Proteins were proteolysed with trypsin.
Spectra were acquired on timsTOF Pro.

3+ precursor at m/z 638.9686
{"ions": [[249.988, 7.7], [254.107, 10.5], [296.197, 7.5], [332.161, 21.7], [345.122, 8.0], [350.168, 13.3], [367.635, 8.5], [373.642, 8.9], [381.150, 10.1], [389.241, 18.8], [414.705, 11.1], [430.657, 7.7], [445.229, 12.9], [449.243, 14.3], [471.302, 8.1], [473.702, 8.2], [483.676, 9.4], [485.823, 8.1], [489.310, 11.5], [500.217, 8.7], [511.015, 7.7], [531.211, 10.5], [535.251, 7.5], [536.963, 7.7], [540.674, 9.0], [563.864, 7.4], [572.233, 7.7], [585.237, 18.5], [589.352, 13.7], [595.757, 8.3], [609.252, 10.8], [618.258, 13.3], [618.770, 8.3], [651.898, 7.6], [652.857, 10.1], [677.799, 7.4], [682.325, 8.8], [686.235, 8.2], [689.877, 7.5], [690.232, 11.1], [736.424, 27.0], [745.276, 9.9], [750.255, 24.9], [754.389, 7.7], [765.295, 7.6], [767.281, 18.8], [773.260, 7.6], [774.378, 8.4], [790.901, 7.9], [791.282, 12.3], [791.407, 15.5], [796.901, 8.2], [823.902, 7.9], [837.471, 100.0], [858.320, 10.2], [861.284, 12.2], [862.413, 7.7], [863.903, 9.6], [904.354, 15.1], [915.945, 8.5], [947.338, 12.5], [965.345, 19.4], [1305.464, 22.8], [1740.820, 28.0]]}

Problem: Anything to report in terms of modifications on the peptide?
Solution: Yes - carbamidomethylation on C3.

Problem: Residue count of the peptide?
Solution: The peptide is 16 residues long.

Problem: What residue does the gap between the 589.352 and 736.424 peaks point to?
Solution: Delta = 147.072; match: phenylalanine (F) (residue mass 147.068).

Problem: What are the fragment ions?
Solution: 389.241 = y3, 449.243 = internal-TFTV, 531.211 = b9-NH3²⁺, 589.352 = y5, 736.424 = y6, 750.255 = b6, 790.901 = y13²⁺, 837.471 = y7, 862.413 = y14-NH3²⁺, 947.338 = b8-H2O, 965.345 = b8, 1740.820 = y14

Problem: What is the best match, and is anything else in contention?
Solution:
#1 SSC(cam)YDHNTITFTVIEK 0.99

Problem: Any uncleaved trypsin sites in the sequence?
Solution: None.